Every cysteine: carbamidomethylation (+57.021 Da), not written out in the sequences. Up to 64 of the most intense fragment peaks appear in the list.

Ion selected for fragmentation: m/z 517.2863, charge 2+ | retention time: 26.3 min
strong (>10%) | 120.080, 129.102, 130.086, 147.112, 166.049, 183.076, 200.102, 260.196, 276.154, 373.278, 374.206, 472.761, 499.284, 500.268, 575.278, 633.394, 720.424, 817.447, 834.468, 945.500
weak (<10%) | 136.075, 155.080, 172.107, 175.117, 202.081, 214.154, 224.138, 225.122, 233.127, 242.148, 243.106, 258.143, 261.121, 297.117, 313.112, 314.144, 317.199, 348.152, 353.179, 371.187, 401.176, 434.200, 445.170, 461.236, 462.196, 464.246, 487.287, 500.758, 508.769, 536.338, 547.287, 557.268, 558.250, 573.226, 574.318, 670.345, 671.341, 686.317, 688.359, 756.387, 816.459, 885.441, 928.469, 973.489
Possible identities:
* AQNSPYLIK	99%
Mods: none
Cleavages seen: 7 of 8
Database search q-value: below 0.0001
Organism: Caenorhabditis elegans
Order not fixed by the main ion series: A1-Q2
Annotation: y(1)-18 = 129.102, y(1)-17 = 130.086, immonium Y = 136.075, y(1) = 147.112, a(2) = 172.107, b(2)-17 = 183.076, b(2) = 200.102, int NS = 202.081, int PY-28 = 233.127, int QN = 243.106, y(2) = 260.196, int PY = 261.121, b(3)-17 = 297.117, b(3) = 314.144, y(5)^2 = 317.199, int SPY = 348.152, y(3) = 373.278, int PYL = 374.206, b(4) = 401.176, int SPYL = 461.236, int NSPY = 462.196, y(8)-18^2 = 472.761, int PYLI = 487.287, prec-17^2 = 508.769, y(4) = 536.338, y(5) = 633.394, y(6) = 720.424, y(7)-18 = 816.459, y(7)-17 = 817.447, y(7) = 834.468, y(8)-17 = 945.500

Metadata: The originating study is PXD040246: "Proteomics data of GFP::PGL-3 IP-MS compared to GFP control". The sample was taken from Caenorhabditis elegans. Recorded for this sample: material: embryos; treatment: heat stress (26 °C); extract: GFP-Trap immunoprecipitation. The protein sample was treated with trypsin for digestion. MS instrument: Orbitrap Exploris 480 | fragmentation: HCD.